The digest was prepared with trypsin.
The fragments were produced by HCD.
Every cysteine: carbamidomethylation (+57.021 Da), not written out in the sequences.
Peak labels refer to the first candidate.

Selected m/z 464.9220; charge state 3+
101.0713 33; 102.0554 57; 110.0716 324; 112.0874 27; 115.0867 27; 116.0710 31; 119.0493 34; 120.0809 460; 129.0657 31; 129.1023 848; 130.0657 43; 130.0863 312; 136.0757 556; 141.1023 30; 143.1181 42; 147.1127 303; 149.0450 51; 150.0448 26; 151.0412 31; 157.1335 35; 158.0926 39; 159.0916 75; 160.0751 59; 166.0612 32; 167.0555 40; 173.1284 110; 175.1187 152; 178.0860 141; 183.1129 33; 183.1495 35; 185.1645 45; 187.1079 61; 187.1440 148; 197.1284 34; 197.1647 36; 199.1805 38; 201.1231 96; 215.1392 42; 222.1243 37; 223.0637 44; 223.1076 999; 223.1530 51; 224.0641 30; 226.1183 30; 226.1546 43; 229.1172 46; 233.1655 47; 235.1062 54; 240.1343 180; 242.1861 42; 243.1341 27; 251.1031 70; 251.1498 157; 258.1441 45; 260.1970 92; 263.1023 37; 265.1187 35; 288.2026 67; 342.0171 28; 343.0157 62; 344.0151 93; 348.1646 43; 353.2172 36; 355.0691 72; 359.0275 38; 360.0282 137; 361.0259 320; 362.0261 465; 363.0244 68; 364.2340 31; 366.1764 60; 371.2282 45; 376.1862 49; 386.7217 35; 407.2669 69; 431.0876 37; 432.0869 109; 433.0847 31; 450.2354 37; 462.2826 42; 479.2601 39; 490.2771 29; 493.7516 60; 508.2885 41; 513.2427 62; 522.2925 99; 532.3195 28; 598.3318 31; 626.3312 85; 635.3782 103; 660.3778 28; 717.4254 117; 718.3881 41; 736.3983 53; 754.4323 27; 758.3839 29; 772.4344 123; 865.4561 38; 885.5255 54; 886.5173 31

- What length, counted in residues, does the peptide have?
  Residue count: 11.

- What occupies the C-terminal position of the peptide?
  K, lysine.

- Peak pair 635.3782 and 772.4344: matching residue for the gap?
  gap=137.0562; residue=histidine (H); residue mass=137.0589

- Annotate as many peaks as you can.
  y_1 +K	147.1127
y_2 +L	260.1970
y_3 +F	407.2669
y_4 +D	522.2925
y_5 +L	635.3782
y_6 +H	772.4344
y_6^2	386.7217
y_7 +I	885.5255
b_2 +SY	251.1031
b_6	758.3839
b_8^2 +LD	493.7516
y_1-18	129.1023
y_1-17	130.0863
y_2-18	242.1861
y_6-18	754.4323
a_2	223.1076
internal EKI-18	353.2172
internal IHL	364.2340
internal HLD	366.1764
internal EKI	371.2282
internal LDF	376.1862
internal IHLD	479.2601
internal EKIH	508.2885
internal HLDF	513.2427
Imm-E	102.0554
Imm-H	110.0716
Imm-F	120.0809
Imm-Y	136.0757

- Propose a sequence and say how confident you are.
  1. SYEKIHLDFLK - very high, 99%

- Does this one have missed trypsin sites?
  Yes, 1; the enzyme did not cut after K4.

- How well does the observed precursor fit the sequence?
  Compared with the calculated m/z (464.9222), the error amounts to -0.5 ppm.

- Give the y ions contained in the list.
  y1, y2, y3, y4, y5, y6 and y7.

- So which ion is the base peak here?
  Peak at m/z 223.1076, assigned a_2: the first 2 residues (SY), charge 1+, minus CO.